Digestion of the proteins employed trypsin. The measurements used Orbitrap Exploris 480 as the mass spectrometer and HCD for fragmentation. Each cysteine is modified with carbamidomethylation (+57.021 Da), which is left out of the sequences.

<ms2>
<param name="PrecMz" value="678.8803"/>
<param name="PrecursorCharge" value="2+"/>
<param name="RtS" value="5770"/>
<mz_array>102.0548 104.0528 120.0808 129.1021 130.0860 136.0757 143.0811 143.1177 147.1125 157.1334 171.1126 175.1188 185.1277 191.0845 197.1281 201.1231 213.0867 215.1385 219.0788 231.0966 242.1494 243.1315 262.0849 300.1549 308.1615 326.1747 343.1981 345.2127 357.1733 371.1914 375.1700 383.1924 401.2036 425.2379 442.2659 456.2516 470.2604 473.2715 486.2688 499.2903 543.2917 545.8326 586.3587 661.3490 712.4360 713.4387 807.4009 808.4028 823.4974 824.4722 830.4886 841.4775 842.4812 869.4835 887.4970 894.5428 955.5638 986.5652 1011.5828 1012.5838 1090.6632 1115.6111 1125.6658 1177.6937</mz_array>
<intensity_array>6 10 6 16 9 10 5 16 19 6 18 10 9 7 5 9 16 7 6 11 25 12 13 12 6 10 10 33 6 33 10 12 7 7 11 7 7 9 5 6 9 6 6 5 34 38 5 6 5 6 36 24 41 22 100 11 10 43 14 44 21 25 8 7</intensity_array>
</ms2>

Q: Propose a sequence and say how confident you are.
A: AGIEVGPFLQPTK
Confidence: almost certain

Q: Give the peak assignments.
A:
147.1125,y1
345.2127,y3
473.2715,y4
586.3587,y5
887.4970,y8
986.5652,y9
1115.6111,y10
242.1494,b3
371.1914,b4
470.2604,b5
129.1021,y1-H2O
130.0860,y1-NH3
869.4835,y8-H2O
343.1981,a4
442.2659,a5
300.1549,internal GIE
383.1924,internal EVGP
486.2688,internal PFLQ
102.0548,Imm-E
120.0808,Imm-F
Likely also present: ETIGIEPEVVIR [z=2] - y1 175.1188, b2 231.0966, b4 401.2036, y6 712.4360, y7 841.4775, y9 1011.5828